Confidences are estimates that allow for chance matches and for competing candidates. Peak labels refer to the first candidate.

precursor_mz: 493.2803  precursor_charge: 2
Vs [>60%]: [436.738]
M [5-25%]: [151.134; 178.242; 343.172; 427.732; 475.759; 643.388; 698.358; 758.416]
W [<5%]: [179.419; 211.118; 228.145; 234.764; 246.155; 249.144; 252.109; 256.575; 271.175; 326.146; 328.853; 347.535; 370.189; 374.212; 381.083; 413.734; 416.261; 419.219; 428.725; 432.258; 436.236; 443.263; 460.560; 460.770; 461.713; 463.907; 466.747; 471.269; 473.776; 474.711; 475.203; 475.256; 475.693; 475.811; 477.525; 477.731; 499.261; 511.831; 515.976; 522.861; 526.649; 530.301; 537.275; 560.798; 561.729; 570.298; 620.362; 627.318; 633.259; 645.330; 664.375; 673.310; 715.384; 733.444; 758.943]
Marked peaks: 416.261: y3; 643.388: y6; 758.416: y7; 228.145: b2; 343.172: b3; 499.261: b5; 570.298: b6; 698.358: b7; 427.732: b8 2+; 271.175: y2-NH3; 211.118: b2-NH3; 326.146: b3-NH3; 419.219: b8-NH3 2+; 471.269: a5
First choice: ARDGVAQRL
How sure: 0.99
Mods: none; Calculated monoisotopic mass: 984.5465 Da; Explained intensity: 29%; Backbone bonds with an ion: 6 of 8; Protein match: Interferon-induced 35 kDa protein (IFI35, P80217); Protein positions: 184-192; Organism: Homo sapiens; Precursor neutral mass: 984.546 Da; Order not fixed by the main ion series: A1-R2, G4-V5

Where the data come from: Source species: Homo sapiens. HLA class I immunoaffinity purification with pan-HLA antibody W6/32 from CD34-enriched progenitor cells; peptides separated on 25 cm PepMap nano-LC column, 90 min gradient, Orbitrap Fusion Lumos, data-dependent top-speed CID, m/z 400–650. Sample conditions: material: CD34-enriched hematopoietic progenitor cells from mobilized blood; clinical group: benign (no hematological malignancy); extract: HLA class I peptides (W6/32 immunoaffinity); method: nano-LC-MS/MS, Orbitrap Fusion Lumos, CID, positive. There was no protease digestion in this experiment. Fragmented using CID.